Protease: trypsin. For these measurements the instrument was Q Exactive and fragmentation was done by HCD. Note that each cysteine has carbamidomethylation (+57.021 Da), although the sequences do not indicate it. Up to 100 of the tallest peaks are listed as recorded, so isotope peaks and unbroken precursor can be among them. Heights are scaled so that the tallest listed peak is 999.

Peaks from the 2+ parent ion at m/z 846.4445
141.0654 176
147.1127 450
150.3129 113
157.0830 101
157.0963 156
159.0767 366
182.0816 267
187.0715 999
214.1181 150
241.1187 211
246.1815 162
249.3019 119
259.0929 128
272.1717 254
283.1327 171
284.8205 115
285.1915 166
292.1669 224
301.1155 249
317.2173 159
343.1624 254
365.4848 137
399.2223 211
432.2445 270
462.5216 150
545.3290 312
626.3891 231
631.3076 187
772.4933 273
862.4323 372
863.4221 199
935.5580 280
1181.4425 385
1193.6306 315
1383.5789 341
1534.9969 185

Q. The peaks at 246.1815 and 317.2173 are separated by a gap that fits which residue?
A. Here the gap is 71.0358, a match for alanine (A) with its residue mass of 71.0371.

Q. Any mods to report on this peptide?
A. No, nothing to report.

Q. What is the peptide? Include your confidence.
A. GEVGGVEEYKVIDAVK
Chance of being right: 99%
Other possibilities: none close

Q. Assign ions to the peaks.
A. {"147.1127": "y1", "157.0963": "int VG", "159.0767": "a2", "187.0715": "b2", "214.1181": "int VGG", "246.1815": "y2", "259.0929": "int EE", "292.1669": "int YK", "317.2173": "y3", "343.1624": "b4", "399.2223": "int VIDA", "432.2445": "y4", "545.3290": "y5", "626.3891": "y6-H2O", "772.4933": "y7", "935.5580": "y8", "1193.6306": "y10"}